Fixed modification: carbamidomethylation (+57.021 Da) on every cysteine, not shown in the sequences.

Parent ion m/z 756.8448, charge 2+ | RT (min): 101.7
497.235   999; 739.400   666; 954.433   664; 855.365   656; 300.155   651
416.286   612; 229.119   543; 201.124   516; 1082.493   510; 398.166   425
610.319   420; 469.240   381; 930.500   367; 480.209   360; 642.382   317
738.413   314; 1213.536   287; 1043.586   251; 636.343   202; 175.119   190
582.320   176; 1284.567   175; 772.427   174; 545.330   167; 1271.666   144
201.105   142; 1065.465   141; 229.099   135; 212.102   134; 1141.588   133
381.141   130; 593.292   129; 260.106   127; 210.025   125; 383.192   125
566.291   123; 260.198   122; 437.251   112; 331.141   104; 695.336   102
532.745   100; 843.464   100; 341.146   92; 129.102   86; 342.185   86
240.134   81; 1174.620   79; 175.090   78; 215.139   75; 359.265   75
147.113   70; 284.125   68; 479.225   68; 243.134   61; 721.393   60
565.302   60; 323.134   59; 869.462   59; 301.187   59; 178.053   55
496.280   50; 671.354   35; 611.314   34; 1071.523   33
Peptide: DLAMQVCEEYVR
P(correct): 99%
Error: +0.1 ppm
Intensity explained: 36%
Cleavages seen: 9 of 11
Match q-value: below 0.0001
Species: Pseudomonas aeruginosa
Order not fixed by the main ion series: D1-L2, Y10-V11
Fragment assignments:
497.235   999 (?); 739.400   666 (?); 954.433   664 (y7); 855.365   656 (y6); 300.155   651 (b3)
416.286   612 (?); 229.119   543 (b2); 201.124   516 (a2); 1082.493   510 (y8); 398.166   425 (?)
610.319   420 (?); 469.240   381 (?); 930.500   367 (?); 480.209   360 (?); 642.382   317 (?)
738.413   314 (?); 1213.536   287 (y9); 1043.586   251 (?); 636.343   202 (?); 175.119   190 (y1)
582.320   176 (?); 1284.567   175 (y10); 772.427   174 (?); 545.330   167 (?); 1271.666   144 (?)
201.105   142 (?); 1065.465   141 (y8-17); 229.099   135 (?); 212.102   134 (?); 1141.588   133 (?)
381.141   130 (?); 593.292   129 (?); 260.106   127 (?); 210.025   125 (?); 383.192   125 (?)
566.291   123 (y4); 260.198   122 (?); 437.251   112 (y3); 331.141   104 (int AMQ); 695.336   102 (y5)
532.745   100 (y8-18(2+)); 843.464   100 (?); 341.146   92 (?); 129.102   86 (?); 342.185   86 (?)
240.134   81 (?); 1174.620   79 (?); 175.090   78 (?); 215.139   75 (?); 359.265   75 (?)
147.113   70 (?); 284.125   68 (?); 479.225   68 (?); 243.134   61 (?); 721.393   60 (?)
565.302   60 (?); 323.134   59 (?); 869.462   59 (?); 301.187   59 (?); 178.053   55 (?)
496.280   50 (?); 671.354   35 (?); 611.314   34 (?); 1071.523   33 (?)
Apparently also in the isolation window: IEPMLSAGQVEALR, charge 2, m/z 757.41; its peaks: b2 243.134, y7 772.427, y8 843.464, y9 930.500, y10 1043.586, y11 1174.620

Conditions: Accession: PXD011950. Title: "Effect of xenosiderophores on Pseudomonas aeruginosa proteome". Sample species: Pseudomonas aeruginosa PAO1. Experimental condition: strain: PAO1; material: cell lysate; medium: iron-starvation medium. Protein digestion was performed with trypsin. MS/MS acquired on Q Exactive.